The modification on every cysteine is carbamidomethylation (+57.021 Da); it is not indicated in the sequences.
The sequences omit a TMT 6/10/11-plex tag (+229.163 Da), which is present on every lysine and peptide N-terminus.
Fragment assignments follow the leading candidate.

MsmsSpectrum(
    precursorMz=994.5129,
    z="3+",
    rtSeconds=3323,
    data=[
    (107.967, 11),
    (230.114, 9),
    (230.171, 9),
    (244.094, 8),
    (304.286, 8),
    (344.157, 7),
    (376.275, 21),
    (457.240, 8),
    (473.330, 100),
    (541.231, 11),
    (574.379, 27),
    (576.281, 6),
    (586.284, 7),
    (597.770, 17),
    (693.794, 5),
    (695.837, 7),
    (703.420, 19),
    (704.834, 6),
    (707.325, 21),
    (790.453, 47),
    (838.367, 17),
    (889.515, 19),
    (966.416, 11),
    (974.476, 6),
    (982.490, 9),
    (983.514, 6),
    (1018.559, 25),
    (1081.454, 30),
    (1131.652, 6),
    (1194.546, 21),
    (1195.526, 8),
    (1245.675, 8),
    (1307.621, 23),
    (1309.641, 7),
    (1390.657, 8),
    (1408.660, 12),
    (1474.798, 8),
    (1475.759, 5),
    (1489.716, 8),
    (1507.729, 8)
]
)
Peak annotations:
230.114: internal-TQ
230.171: cleaved tag
244.094: internal-QD
344.157: internal-TQN
376.275: y1
457.240: internal-TQNL
473.330: y2
574.379: y3
576.281: b4
703.420: y4
707.325: b5
790.453: y5
838.367: b6
889.515: y6
966.416: b7
1018.559: y7
1081.454: b8
1131.652: y8
1194.546: b9
1245.675: y9
1307.621: b10
1390.657: b11-H2O
1408.660: b11
1474.798: y11
1489.716: b12-H2O
1507.729: b12
Potential peptides:
#1 DSGSMMQDLLTVTQNLEVSETPK	99%
Mods: only the fixed ones
Calculated mass: 2980.5139 Da
Precursor mass error: +1.0 ppm
Share of listed intensity explained: 81%
Backbone bonds with an ion: 18 of 22
Protein match: Melanoma-associated antigen D1 (Maged2, A0A0G2K8U1)
Protein positions: 22-44
Order taken from the database: D1-S4, T13-Q14

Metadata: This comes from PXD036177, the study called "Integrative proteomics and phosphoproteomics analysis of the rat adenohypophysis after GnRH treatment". Species sampled: Rattus norvegicus. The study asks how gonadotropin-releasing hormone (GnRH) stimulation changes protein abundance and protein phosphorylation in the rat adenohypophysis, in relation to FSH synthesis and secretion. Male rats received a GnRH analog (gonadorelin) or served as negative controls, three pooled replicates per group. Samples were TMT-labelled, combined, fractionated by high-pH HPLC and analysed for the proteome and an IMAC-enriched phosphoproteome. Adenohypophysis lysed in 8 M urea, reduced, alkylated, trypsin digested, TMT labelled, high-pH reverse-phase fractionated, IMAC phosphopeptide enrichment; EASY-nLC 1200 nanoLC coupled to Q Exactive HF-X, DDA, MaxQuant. The protease here was trypsin. Fragmented using HCD.